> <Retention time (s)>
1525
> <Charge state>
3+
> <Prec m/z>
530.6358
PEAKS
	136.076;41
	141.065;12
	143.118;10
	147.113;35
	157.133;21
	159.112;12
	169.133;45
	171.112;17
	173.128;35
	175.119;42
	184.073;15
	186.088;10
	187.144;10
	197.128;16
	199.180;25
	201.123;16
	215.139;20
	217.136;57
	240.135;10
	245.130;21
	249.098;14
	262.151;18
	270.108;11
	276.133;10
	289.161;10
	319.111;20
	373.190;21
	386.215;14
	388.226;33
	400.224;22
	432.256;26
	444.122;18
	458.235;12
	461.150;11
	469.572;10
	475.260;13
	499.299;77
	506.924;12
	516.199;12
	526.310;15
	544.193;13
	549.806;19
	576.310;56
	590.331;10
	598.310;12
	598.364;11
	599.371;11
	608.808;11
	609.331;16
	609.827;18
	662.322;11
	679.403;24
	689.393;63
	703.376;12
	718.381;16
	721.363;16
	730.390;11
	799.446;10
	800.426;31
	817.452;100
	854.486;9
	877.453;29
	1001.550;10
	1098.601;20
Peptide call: LLQHPFVTQHLTR
Conf.: highly likely, 90%
PTMs: none | Calculated monoisotopic mass: 1588.8838 Da | Precursor mass error: +1.1 ppm | Protein match: Mitogen-activated protein kinase kinase kinase kinase 3 (MAP4K3, Q8IVH8) | Residues: 267-279 | Observed mass: 1588.886 Da
Marked peaks: y1 175.119 | y4 526.310 | y7 854.486 | y8 1001.550 | y9 1098.601 | y9^2 549.806 | y10-H2O^2 609.331 | y10-NH3^2 609.827 | y12-NH3^2 730.390 | a2 199.180

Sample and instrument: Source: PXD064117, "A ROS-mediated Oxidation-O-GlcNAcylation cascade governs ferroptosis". Organism(s): Homo sapiens. Sample conditions: material: gel band of OGT protein; extract: SDS-PAGE in-gel trypsin digest. Enzyme: trypsin. The fragmentation method was HCD, and the measurements were made on Orbitrap Fusion Lumos.